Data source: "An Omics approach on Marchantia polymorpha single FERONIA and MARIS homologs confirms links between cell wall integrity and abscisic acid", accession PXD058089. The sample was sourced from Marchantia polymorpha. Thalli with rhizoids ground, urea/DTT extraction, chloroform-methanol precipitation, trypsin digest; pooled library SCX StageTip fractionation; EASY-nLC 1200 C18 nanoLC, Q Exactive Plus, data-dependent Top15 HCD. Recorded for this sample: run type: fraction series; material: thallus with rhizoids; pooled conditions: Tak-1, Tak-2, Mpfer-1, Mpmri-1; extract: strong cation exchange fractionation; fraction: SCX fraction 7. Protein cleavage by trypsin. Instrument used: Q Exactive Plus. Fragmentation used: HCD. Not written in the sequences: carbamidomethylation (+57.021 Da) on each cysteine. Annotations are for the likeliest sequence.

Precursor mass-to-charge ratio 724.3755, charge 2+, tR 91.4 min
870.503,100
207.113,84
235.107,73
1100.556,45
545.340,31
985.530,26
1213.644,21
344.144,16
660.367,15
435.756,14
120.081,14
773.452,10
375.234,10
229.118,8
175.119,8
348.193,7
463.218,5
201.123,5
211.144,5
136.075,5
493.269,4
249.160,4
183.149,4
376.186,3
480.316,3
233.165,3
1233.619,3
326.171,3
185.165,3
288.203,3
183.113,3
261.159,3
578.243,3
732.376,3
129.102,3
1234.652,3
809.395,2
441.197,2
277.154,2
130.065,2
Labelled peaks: 120.081: Imm-F; 175.119: y1; 183.113: internal LS-H2O; 183.149: internal PL-CO; 201.123: internal LS; 207.113: a2; 211.144: internal PL; 229.118: internal LD; 233.165: internal FL-CO; 235.107: b2; 261.159: internal FL; 288.203: y2; 326.171: internal DPL; 344.144: internal LDD; 348.193: b3; 375.234: y3; 376.186: internal FLD; 435.756: y8++; 441.197: internal LDDP; 463.218: b4; 493.269: y9++; 545.340: y5; 578.243: b5; 660.367: y6; 773.452: y7; 870.503: y8; 985.530: y9; 1100.556: y10; 1213.644: y11
Possible identities:
  SFLDDPLDGLSIR [very high]
Modified residues: none
Elemental formula: C64H102N16O22
Theoretical neutral mass: 1446.7355 Da
Precursor error: +0.7 ppm
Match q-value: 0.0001
Measured neutral mass: 1446.736 Da
Order not shown by the fragments: S1-F2, G9-L10